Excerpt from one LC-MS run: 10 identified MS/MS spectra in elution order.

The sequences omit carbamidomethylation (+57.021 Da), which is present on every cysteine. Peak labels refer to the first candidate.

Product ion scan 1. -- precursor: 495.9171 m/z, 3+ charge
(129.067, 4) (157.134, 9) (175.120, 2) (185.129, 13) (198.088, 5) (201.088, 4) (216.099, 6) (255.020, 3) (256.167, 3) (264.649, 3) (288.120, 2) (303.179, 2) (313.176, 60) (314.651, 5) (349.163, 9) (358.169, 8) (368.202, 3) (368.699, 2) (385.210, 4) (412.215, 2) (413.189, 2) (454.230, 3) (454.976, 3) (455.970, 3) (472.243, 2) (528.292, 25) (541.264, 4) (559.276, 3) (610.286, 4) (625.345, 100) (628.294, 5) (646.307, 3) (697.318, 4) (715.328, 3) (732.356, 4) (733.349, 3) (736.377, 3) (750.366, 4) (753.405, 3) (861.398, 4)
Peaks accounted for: a(2) 157.134 | y(1) 175.120 | b(2) 185.129 | internal SQ-H2O 198.088 | internal AE 201.088 | internal SQ 216.099 | b(3) 256.167 | y(4)^2 264.649 | internal AES 288.120 | y(2) 303.179 | y(5)^2 313.176 | b(4) 385.210 | b(5)-H2O 454.230 | b(5) 472.243 | y(4) 528.292 | b(6)-H2O 541.264 | b(6) 559.276 | y(5) 625.345 | b(7)-H2O 628.294 | b(7) 646.307 | b(8)-H2O 715.328 | y(6)-NH3 736.377 | y(6) 753.405 | b(9) 861.398
Putative IDs:
#1 LAAESSSSQPPQQR: 0.99
PTMs: none; Elemental formula: C60H100N20O24; Bond coverage: 11 of 13; Protein match: Dystrobrevin alpha (DTNA, Q9Y4J8)

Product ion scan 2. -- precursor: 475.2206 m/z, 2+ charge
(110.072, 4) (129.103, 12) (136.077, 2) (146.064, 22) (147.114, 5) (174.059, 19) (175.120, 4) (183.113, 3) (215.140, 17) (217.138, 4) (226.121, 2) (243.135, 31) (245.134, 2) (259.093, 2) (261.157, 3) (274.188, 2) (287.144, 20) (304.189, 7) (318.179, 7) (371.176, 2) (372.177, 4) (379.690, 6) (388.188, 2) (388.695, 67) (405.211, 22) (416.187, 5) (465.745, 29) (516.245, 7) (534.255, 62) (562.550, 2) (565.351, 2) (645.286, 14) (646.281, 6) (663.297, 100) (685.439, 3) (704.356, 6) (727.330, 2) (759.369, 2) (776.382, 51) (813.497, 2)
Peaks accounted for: y(1)-H2O 129.103 | a(1) 146.064 | y(1) 147.114 | b(1) 174.059 | internal IE-CO 215.140 | internal IE 243.135 | internal EE 259.093 | y(2) 261.157 | b(2) 287.144 | y(3) 318.179 | internal IEE 372.177 | y(7)-H2O^2 379.690 | a(3) 388.188 | y(7)^2 388.695 | y(4) 405.211 | b(3) 416.187 | y(5)-H2O 516.245 | y(5) 534.255 | y(6)-H2O 645.286 | y(6) 663.297 | y(7) 776.382
Putative IDs:
#1 [+42.0106]-MIEESGNK: 0.99
PTMs: acetylation on the N-terminus; Elemental formula: C38H64N10O16S; Bond coverage: 7 of 7; Protein match: Dystrobrevin beta (DTNB, O60941)

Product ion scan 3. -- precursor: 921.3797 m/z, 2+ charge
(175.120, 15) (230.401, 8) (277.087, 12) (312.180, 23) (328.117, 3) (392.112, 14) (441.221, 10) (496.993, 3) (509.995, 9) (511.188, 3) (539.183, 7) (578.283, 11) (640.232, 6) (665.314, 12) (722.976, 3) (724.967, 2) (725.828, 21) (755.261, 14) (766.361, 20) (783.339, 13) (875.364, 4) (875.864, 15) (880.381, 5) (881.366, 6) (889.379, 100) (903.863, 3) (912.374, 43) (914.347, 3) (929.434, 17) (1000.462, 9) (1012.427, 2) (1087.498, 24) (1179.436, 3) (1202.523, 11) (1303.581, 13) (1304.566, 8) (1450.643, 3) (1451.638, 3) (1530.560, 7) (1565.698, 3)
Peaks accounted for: y(1) 175.120 | b(2) 277.087 | y(2) 312.180 | b(3)-CH4SO 328.117 | b(3) 392.112 | y(3) 441.221 | a(4) 511.188 | b(4) 539.183 | y(4) 578.283 | b(5) 640.232 | y(5) 665.314 | y(12)^2 725.828 | b(6) 755.261 | y(6) 766.361 | y(13)^2 783.339 | precursor-CH4SO^2 889.379 | precursor-H2O^2 912.374 | y(7) 929.434 | y(8) 1000.462 | y(9) 1087.498 | y(10) 1202.523 | y(11) 1303.581 | y(12) 1450.643 | y(12) M+1 1451.638
Putative IDs:
#1 M[+15.9949]EDFTDSAYTSHEHR: 0.99
PTMs: oxidation on M1; Elemental formula: C76H108N22O30S; Bond coverage: 13 of 14; Protein match: Alpha-catulin (CTNNAL1, Q9UBT7)

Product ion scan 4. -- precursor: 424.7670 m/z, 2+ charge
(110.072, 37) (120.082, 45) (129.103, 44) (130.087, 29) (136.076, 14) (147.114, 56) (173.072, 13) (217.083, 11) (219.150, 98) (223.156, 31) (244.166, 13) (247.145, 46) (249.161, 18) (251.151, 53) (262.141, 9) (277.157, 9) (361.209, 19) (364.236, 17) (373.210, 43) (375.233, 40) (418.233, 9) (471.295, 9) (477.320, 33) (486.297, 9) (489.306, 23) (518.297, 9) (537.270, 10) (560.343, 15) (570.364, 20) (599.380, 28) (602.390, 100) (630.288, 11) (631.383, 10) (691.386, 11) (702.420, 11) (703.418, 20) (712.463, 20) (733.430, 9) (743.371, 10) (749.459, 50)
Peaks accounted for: immonium F 120.082 | y(1)-H2O 129.103 | y(1)-NH3 130.087 | y(1) 147.114 | a(2) 219.150 | b(2) 247.145 | y(2) 262.141 | y(3) 361.209 | y(6)^2 375.233 | b(4)-NH3 471.295 | y(4) 489.306 | b(5)-NH3 570.364 | y(5) 602.390 | b(6) 702.420 | y(6) 749.459
Putative IDs:
#1 VFLKVDK: 0.99
PTMs: none; Elemental formula: C41H69N9O10; Bond coverage: 6 of 6; Protein match: Alpha-catulin (CTNNAL1, Q9UBT7)

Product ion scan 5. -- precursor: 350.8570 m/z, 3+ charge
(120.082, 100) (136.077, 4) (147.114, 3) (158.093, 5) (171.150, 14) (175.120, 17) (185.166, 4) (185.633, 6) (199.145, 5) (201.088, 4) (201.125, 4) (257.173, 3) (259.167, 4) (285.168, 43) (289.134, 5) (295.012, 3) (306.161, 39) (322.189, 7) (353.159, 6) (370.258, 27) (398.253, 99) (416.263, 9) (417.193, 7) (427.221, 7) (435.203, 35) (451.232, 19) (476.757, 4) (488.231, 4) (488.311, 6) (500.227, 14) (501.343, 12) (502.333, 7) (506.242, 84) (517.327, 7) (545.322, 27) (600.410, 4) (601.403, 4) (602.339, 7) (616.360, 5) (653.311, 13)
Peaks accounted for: immonium F 120.082 | y(1)-NH3 158.093 | y(1) 175.120 | internal AE 201.088 | a(2) 257.173 | b(2) 285.168 | y(2)-NH3 289.134 | y(2) 306.161 | a(3) 370.258 | b(3) 398.253 | y(3)-H2O 417.193 | y(3) 435.203 | y(4)-H2O 488.231 | y(4) 506.242 | a(4) 517.327 | b(4) 545.322 | b(5) 616.360 | y(5) 653.311
Putative IDs:
#1 RQLFAEMR: 0.99
PTMs: none; Elemental formula: C45H75N15O12S; Bond coverage: 6 of 7; Protein match: Dystrobrevin alpha (DTNA, Q9Y4J8)

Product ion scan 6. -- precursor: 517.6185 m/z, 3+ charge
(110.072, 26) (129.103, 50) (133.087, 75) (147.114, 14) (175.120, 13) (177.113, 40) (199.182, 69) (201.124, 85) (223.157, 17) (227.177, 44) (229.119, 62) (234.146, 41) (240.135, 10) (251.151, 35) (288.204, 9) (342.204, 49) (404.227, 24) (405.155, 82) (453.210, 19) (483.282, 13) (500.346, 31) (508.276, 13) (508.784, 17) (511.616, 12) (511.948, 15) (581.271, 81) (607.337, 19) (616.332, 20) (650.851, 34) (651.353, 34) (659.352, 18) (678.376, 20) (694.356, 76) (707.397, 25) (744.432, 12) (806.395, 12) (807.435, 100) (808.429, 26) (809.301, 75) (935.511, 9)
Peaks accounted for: immonium H 110.072 | y(1)-H2O 129.103 | y(1) 147.114 | a(2) 223.157 | y(2) 234.146 | b(2) 251.151 | b(9)-H2O^2 508.784 | precursor-H2O^3 511.616 | precursor-NH3^3 511.948 | b(5) 607.337 | y(6) 616.332 | y(12)^2 650.851 | y(12)^2 M+1 651.353 | b(12)^2 659.352 | b(6) 678.376 | b(13)-NH3^2 694.356 | y(13)^2 707.397 | y(7) 744.432 | b(8) 935.511
Putative IDs:
#1 HLGWLAEKVPGESK: 0.99
PTMs: none; Elemental formula: C71H111N19O20; Bond coverage: 8 of 13; Protein match: Beta-1-syntrophin (SNTB1, Q13884)

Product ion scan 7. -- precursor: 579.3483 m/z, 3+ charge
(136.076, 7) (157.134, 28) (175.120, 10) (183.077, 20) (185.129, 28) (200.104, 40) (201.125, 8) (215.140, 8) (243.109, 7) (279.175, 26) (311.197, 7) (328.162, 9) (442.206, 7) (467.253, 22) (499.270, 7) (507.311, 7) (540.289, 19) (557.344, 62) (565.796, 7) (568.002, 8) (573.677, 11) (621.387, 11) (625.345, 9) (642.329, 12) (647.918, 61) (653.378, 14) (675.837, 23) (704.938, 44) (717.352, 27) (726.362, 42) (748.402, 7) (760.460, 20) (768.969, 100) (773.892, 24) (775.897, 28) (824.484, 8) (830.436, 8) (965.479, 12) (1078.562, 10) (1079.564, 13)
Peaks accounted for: internal LA-CO 157.134 | y(1) 175.120 | b(2)-NH3 183.077 | internal LA 185.129 | b(2) 200.104 | internal TL 215.140 | internal QN 243.109 | b(3) 328.162 | b(4) 442.206 | precursor-NH3^3 573.677 | y(11)^2 647.918 | y(12)^2 704.938 | y(13)-NH3^2 760.460 | y(13)^2 768.969 | y(14)-NH3^2 824.484
Putative IDs:
#1 AQQNPTLLAELRLLR: 0.90
PTMs: none; Elemental formula: C76H134N24O22; Bond coverage: 4 of 14

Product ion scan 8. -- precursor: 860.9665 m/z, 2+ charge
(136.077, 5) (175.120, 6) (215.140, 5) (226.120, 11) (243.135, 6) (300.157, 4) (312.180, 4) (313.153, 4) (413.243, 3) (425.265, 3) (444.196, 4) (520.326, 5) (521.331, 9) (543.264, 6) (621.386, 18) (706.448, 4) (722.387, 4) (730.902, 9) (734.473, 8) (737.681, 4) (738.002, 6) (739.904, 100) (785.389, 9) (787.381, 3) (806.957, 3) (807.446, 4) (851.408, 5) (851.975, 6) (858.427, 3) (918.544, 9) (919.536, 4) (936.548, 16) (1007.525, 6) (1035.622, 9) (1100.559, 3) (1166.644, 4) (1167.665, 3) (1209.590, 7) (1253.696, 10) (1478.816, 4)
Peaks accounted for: y(1) 175.120 | a(2) 215.140 | internal PQ 226.120 | b(2) 243.135 | y(2) 312.180 | internal PQS 313.153 | y(3) 425.265 | internal PQSM 444.196 | internal PQSMV 543.264 | y(5) 621.386 | y(12)-H2O^2 730.902 | y(6) 734.473 | y(12)^2 739.904 | b(7) 785.389 | precursor-H2O^2 851.975 | y(7) 936.548 | y(8) 1035.622 | b(9) 1100.559 | y(9) 1166.644 | y(10) 1253.696 | y(12) 1478.816
Putative IDs:
#1 LEPQSMVW[+15.9949]LPVLHR: 0.99
PTMs: oxidation on W8; Elemental formula: C79H125N21O20S; Bond coverage: 10 of 13

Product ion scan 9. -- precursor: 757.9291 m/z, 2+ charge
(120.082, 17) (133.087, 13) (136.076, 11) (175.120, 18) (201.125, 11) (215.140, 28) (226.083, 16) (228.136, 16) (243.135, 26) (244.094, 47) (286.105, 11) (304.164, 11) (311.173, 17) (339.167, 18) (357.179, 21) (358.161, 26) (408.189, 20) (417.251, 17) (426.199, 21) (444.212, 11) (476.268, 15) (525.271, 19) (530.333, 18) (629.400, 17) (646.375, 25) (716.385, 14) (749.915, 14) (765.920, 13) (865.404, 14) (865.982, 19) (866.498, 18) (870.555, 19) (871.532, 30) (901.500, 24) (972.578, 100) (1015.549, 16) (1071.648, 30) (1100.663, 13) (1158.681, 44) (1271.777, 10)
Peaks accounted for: y(1) 175.120 | internal LS 201.125 | internal TL 215.140 | b(2)-H2O 226.083 | internal NL 228.136 | internal LE 243.135 | b(2) 244.094 | y(2) 304.164 | b(3)-H2O 339.167 | b(3) 357.179 | y(3) 417.251 | b(4)-H2O 426.199 | b(4) 444.212 | b(5)-H2O 525.271 | y(4) 530.333 | y(5) 629.400 | y(7) 871.532 | y(8) 972.578 | y(9) 1071.648 | y(10) 1158.681
Putative IDs:
#1 ENLSVTLEVILER: 0.99
PTMs: none; Elemental formula: C66H115N17O23; Bond coverage: 10 of 12; Protein match: Alpha-catulin (CTNNAL1, Q9UBT7)

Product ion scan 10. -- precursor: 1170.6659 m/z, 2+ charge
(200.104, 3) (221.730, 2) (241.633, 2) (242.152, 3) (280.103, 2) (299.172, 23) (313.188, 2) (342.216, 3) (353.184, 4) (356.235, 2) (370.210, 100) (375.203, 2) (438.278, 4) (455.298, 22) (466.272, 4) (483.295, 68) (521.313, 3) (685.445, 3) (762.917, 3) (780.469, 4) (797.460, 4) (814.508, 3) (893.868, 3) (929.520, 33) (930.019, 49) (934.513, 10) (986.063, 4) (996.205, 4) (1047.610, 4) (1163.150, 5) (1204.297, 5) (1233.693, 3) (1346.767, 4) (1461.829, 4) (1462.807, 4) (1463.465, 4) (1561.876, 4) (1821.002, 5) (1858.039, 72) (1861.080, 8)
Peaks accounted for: internal QA 200.104 | internal LQ 242.152 | b(3) 299.172 | internal LQA 313.188 | a(4) 342.216 | b(4)-NH3 353.184 | b(4) 370.210 | internal INF 375.203 | a(5) 455.298 | b(5)-NH3 466.272 | b(5) 483.295 | y(4) 521.313 | b(8) 780.469 | y(6) 797.460 | y(15)^2 929.520 | y(15)^2 M+1 930.019 | y(7) 934.513 | y(16)^2 986.063 | y(8) 1047.610 | y(9) 1233.693 | y(10) 1346.767 | y(15) 1858.039
Putative IDs:
#1 GLQAIPLSVDLWIHYINFLK: 0.99
PTMs: none; Elemental formula: C114H174N26O27; Bond coverage: 10 of 19; Protein match: Pre-mRNA-processing factor 39 (PRPF39, Q86UA1)

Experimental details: The sample analysed here came from Homo sapiens. The protease used was trypsin. Fragmentation mode: HCD.